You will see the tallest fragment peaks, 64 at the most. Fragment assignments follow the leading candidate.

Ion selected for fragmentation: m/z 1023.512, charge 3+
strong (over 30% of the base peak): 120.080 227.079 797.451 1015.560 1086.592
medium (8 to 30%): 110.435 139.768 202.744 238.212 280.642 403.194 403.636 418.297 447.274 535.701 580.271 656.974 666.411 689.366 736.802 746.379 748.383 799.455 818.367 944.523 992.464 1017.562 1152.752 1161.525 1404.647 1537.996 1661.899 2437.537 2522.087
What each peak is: y8 (746.379), y11 +WND (1161.525), b1 +[TMTpro]-L (418.297), b3 +FT (666.411), b4 +M (797.451), b5 +F (944.523), b6 +A (1015.560), b7 +A (1086.592), int. PPEQQ (580.271), F immonium (120.080)
Call: [TMTpro]-LFTMFAAPPEQQLEWNDAGVEGASR, good
Elemental formula: C131[13C]7H207N33[15N]2O42S
Intensity explained: 45%
Backbone bonds with an ion: 8 of 24
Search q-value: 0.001
Residues whose order the peaks leave open: F2-T3, P8-E14, W15-D17, A18-R25

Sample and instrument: Enzymatic digestion was performed using trypsin. The mass spectrometer used for acquisition was Orbitrap Exploris 480. Fragment m/z values are singly charged equivalents where a charge could be assigned, and as recorded otherwise.